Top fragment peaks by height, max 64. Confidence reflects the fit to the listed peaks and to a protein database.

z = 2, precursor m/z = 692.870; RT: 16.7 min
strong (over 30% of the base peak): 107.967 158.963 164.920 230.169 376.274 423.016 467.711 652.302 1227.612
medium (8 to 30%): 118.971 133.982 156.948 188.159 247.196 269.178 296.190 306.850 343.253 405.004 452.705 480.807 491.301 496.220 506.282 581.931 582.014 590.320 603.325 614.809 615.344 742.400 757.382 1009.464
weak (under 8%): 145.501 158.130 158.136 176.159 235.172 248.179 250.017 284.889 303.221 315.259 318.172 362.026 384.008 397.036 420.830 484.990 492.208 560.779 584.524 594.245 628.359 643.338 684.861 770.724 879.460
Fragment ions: intact tag 230.169; a1 315.259; b1 343.253; y1 376.274; y2 491.301; b2 506.282; a3 615.344; y3 628.359; b3 643.338; y4 742.400; b4 757.382; y5 879.460; b6 1009.464
Top hit: [TMT6plex]-IM[Dioxidation]HNHDK[TMT6plex] (prob. 0.90)
Formula: C53[13C]8H99N15[15N]2O17S; Intensity explained: 27%; Cleavages seen: 6 of 6; Protein: Phosphatidylinositol 3-kinase regulatory subunit alpha (Pik3r1, P26450); Organism: Mus musculus; Observed mass: 1383.725 Da; Order not fixed by the main ion series: none

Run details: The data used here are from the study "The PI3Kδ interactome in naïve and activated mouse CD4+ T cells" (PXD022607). Origin (species): Mus musculus. Recorded for this sample: material: CD4+ T cell blasts; extract: streptavidin affinity purification; mixed: p110δ-AviTag vs control pull-down, unstimulated vs TCR-stimulated. Enzyme: trypsin. Spectra from Q Exactive Plus, fragmentation method HCD.